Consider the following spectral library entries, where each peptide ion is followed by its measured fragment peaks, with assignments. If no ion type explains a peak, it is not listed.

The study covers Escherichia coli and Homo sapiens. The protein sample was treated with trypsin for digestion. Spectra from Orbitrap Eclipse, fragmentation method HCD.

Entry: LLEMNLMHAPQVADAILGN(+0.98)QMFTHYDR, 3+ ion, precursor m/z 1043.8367
120.081	73 "F immonium"
175.119	36 "y_1+"
199.180	35 "a_2+"
227.175	20 "b_2+"
639.820	15 "b_11++"
691.317	19 "y_5+"
782.388	23 "b_14++"
817.905	20 "b_15++"
838.385	15 "y_6+"
969.427	24 "y_7+"
1053.519	26 "b_9+"
1097.481	35 "y_8+"
1212.513	26 "y_9+"
1269.531	100 "y_10+"
1382.616	60 "y_11+"
1563.761	15 "b_14+"
Assignment confidence: 0.98

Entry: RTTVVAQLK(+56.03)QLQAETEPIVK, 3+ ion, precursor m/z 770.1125
129.102	41 "y_1-H2O+"
147.112	29 "y_1+"
246.181	20 "y_2+"
313.187	45 "int(AQL)"
426.271	17 "int(QLK(+56.03))"
456.318	100 "y_4+"
458.272	20 "b_4+"
527.323	17 "b_9++"
557.341	50 "b_5+"
628.379	27 "b_6+"
647.897	22 "b_11++"
686.408	29 "y_6+"
747.444	17 "b_13++"
756.437	81 "b_7+"
815.451	42 "y_7+"
841.525	23 "a_8+"
869.521	76 "b_8+"
997.523	33 "y_9-NH3+"
1014.547	56 "y_9+"
1053.642	66 "b_9+"
1127.631	67 "y_10+"
1181.700	56 "b_10+"
1238.661	17 "y_11-NH3+"
1255.690	36 "y_11+"
1294.786	22 "b_11+"
Assignment confidence: 0.90